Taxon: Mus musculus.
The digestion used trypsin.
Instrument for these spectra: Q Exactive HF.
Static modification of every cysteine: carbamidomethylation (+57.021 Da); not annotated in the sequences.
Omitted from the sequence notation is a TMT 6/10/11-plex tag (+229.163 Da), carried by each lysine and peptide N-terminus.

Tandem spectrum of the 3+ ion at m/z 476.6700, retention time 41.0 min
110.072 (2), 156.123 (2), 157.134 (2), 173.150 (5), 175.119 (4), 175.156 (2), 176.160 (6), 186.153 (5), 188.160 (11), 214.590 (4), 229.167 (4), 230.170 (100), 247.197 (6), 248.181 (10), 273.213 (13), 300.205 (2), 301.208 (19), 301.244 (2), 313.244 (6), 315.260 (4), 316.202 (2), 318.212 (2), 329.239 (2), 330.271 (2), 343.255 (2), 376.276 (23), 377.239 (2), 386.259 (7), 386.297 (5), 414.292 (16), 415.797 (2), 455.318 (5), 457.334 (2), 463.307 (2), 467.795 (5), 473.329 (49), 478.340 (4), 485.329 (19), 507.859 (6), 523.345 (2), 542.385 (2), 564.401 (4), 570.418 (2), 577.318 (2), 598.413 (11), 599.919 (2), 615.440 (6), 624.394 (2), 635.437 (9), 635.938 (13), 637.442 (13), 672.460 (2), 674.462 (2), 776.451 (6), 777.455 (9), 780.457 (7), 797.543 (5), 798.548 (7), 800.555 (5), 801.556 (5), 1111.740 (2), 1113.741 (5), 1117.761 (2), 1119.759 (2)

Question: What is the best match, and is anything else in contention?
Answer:
  ALAIKPK (confidence 0.99)

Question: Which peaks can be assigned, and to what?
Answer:
mz,ion
376.276,y1
473.329,y2
415.797,y3++
507.859,y5++
564.401,y6++
301.208,b1
414.292,b2
485.329,b3
598.413,b4
478.340,b5++
455.318,y2-H2O
273.213,a1
386.297,a2
457.334,a3
570.418,a4
542.385,int(AIK)
230.170,whole tag

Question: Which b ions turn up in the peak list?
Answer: b1, b2, b3, b4 and b5.

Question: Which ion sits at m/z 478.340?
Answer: m/z 478.340 = b5++; the first 5 residues (ALAIK), charge 2+.

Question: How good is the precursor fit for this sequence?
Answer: Error +2.6 ppm vs. calculated m/z 476.6687.

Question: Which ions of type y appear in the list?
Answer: y1, y2, y3, y5 and y6.